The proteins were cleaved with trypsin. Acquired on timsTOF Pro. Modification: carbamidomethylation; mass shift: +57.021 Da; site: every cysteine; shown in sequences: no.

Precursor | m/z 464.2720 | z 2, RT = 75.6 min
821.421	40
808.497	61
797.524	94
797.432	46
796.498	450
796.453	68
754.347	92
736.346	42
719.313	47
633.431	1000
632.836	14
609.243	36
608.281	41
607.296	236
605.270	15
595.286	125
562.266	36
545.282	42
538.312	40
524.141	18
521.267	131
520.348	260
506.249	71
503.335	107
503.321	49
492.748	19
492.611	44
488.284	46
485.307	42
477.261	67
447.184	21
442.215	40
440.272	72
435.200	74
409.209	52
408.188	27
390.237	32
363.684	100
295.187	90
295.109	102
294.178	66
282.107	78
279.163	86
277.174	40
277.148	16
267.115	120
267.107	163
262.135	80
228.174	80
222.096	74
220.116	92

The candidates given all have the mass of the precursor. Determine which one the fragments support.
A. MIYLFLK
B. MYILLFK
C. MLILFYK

B. The b and y ions that match come to 3 for A, 6 for B and 1 for C.

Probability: 98%
Fragment annotation:
ion	m/z
a2	267.115
y2	294.178
b2	295.109
y3-NH3	390.237
b3	408.188
y4-NH3	503.321
y4	520.348
b4	521.267
y5	633.431
y6	796.498